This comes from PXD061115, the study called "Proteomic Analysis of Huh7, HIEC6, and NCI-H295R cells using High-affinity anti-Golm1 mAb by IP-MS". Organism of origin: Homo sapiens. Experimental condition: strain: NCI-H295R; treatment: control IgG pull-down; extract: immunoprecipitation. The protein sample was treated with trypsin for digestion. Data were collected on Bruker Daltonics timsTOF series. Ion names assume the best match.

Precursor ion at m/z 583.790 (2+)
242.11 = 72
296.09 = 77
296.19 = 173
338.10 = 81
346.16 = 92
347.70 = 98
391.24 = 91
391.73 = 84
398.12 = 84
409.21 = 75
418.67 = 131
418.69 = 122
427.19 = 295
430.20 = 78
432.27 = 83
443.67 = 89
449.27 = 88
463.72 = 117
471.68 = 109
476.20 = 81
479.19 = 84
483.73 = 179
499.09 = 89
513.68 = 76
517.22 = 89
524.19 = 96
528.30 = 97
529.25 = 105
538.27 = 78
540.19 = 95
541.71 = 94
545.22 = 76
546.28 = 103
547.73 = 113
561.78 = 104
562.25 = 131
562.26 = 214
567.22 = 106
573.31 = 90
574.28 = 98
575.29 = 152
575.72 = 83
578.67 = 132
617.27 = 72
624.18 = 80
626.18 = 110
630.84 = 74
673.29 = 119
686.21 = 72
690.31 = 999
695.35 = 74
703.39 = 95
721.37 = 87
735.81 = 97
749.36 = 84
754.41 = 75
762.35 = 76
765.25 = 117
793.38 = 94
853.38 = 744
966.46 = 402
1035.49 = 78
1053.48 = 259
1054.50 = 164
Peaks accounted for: 562.26 = y5, 690.31 = y6, 853.38 = y7, 427.19 = y7++, 966.46 = y8, 483.73 = y8++, 1053.48 = y9, 430.20 = y4-NH3, 545.22 = y5-NH3, 673.29 = y6-NH3, 1035.49 = y9-H2O, 296.19 = b3-H2O
Best candidate: ISLYQDNTGR (confident, 99%)
PTMs: none
Molecular formula: C49H79N15O18
Monoisotopic mass: 1165.5728 Da
Backbone bonds with an ion: 5 of 9
Taxon: Homo sapiens
Neutral mass: 1165.565 Da
Residues the ladder does not order: D6-R10